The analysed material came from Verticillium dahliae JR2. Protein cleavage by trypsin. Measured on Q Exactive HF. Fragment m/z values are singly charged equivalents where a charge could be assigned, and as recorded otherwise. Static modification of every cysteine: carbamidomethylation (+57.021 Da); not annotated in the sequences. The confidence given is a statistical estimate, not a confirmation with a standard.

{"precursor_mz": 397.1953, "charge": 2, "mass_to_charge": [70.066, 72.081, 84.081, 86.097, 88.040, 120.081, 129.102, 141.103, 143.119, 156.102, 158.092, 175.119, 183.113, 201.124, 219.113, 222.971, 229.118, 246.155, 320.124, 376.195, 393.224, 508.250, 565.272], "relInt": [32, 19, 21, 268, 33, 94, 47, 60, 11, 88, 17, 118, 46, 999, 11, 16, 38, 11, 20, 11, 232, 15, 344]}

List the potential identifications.
1. DIGDFAR	99%

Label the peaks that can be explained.
imm L/I at 86.097, a1+ at 88.040, imm F at 120.081, y1-NH3+ at 158.092, y1+ at 175.119, a2+ at 201.124, FA internal at 219.113, b2+ at 229.118, y2+ at 246.155, GDF internal at 320.124, y3-NH3+ at 376.195, y3+ at 393.224, y4+ at 508.250, y5+ at 565.272

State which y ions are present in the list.
y1, y2, y3, y4 and y5.

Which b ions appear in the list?
b2.